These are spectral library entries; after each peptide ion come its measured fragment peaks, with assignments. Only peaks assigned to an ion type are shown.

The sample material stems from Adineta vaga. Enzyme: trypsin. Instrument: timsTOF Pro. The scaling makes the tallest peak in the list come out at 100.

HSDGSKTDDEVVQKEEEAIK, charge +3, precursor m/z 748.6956
[743.02, 100] (precursor-NH3+++)
[699.81, 46] (b13++)
[1073.58, 36] (y9+)
[586.25, 35] (b11++)
[718.37, 34] (y6+)
[957.41, 30] (b17++)
[1054.02, 26] (y19++)
[992.94, 26] (b18++)
[742.69, 24] (precursor-H2O+++)
[479.25, 23] (y8-NH3++)
[828.35, 20] (b8+)
[586.83, 20] (y10++)
[975.53, 19] (y8+ isotope)
[943.39, 17] (b9+)
[974.53, 17] (y8+)
[1010.49, 17] (y18++)
[846.46, 16] (y7+)
[536.71, 15] (b10++)
[819.86, 14] (b15-NH3++)
[708.87, 14] (y12++)
[1049.49, 14] (b19++)
[414.68, 14] (b8++)
[1001.49, 13] (y18-H2O++)
[460.28, 13] (y4+)
[1171.49, 13] (b11+)
[642.83, 12] (y11-NH3++)
[331.23, 12] (y3+)
[635.79, 12] (b12++)
[340.13, 11] (b3+)
[1072.41, 11] (b10+)
[478.76, 10] (y8-H2O++)
[983.94, 10] (b18-H2O++)
[388.18, 10] (internal DGSK)
[700.35, 10] (y6-H2O+)
[260.20, 9] (y2+)
How sure: 0.99

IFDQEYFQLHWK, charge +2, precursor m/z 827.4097
[858.46, 100] (y6+)
[470.25, 83] (y3+)
[1021.53, 82] (y7+)
[697.83, 69] (y10++ isotope)
[711.39, 64] (y5+)
[771.37, 61] (y11++ isotope)
[770.86, 57] (y11++)
[333.19, 54] (y2+)
[583.34, 52] (y4+)
[697.33, 49] (y10++)
[631.30, 40] (y9-NH3++)
[633.29, 39] (b5+)
[1393.65, 37] (y10+)
[1150.56, 37] (y8+)
[376.19, 30] (b3+)
[520.20, 25] (internal FDQE)
[1278.62, 23] (y9+)
[373.13, 21] (internal DQE)
[1261.60, 20] (y9-NH3+)
[504.25, 19] (b4+)
[233.16, 17] (a2+)
[391.16, 16] (internal FDQ)
[261.16, 15] (b2+)
[630.81, 13] (y9-H2O++)
[796.35, 12] (b6+)
[818.40, 12] (precursor-H2O++)
[694.37, 11] (y5-NH3+)
[688.82, 10] (y10-NH3++)
[1004.49, 10] (y7-NH3+)
[421.17, 9] (internal QEY)
[688.33, 9] (y10-H2O++)
[244.09, 9] (internal DQ)
[1071.49, 9] (b8+)
[605.30, 8] (a5+)
[1376.64, 8] (y10-NH3+)
[768.36, 7] (a6+)
[526.28, 7] (internal FQLH)
[439.20, 7] (internal YFQ)
[639.82, 7] (y9++)
[565.32, 7] (y4-H2O+)
[925.41, 6] (b7-H2O+)
[552.28, 6] (internal YFQL)
[1133.56, 6] (y8-NH3+)
How sure: 0.99

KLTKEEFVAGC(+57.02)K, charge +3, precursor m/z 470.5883
[435.20, 100] (y4+)
[534.27, 80] (y5+)
[307.14, 57] (y2+)
[681.34, 37] (y6+)
[939.42, 31] (y8+)
[364.17, 27] (y3+)
[729.41, 22] (b6+)
[876.49, 20] (b7+)
[810.37, 20] (y7+)
[300.69, 15] (b5++)
[406.16, 15] (internal EEF)
[289.10, 12] (internal AGC(+57.02))
[388.17, 12] (internal VAGC(+57.02))
[525.75, 12] (y9-NH3++)
[600.37, 11] (b5+)
[464.91, 8] (precursor-NH3+++)
[582.35, 8] (b5-H2O+)
[859.45, 8] (b7-NH3+)
[632.82, 7] (y11-NH3++)
[575.79, 7] (y10-H2O++)
[641.32, 6] (y11++)
[1067.52, 6] (y9+)
How sure: 0.99

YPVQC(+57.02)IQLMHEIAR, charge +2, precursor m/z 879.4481
[625.34, 100] (y5+)
[997.53, 86] (y8+)
[798.42, 83] (y13++ isotope)
[870.94, 77] (precursor-NH3++)
[797.91, 75] (y13++)
[756.39, 61] (y6+)
[699.85, 60] (y11++)
[488.28, 54] (y4+)
[488.25, 49] (b4+)
[761.37, 46] (b6+)
[869.46, 39] (y7+)
[1110.61, 35] (y9+)
[648.28, 30] (b5+)
[261.12, 26] (b2+)
[749.39, 25] (y12++)
[870.43, 25] (precursor-H2O++)
[360.19, 24] (b3+)
[402.18, 23] (internal QC(+57.02)I)
[471.22, 22] (b4-NH3+)
[1398.70, 17] (y11+)
[342.18, 15] (b3-H2O+)
[359.23, 13] (y3+)
[690.85, 13] (y11-H2O++)
[890.43, 12] (b7+ isotope)
[889.43, 12] (b7+)
[1270.62, 10] (b10+)
[726.36, 9] (internal PVQC(+57.02)IQ)
[1497.77, 8] (y12+)
[598.30, 7] (internal PVQC(+57.02)I)
[485.22, 7] (internal PVQC(+57.02))
[635.82, 7] (y10++)
[398.15, 7] (internal MHE)
[380.20, 7] (internal HEI)
[620.29, 7] (a5+)
[1270.64, 6] (y10+)
[1002.52, 6] (b8+)
How sure: 0.99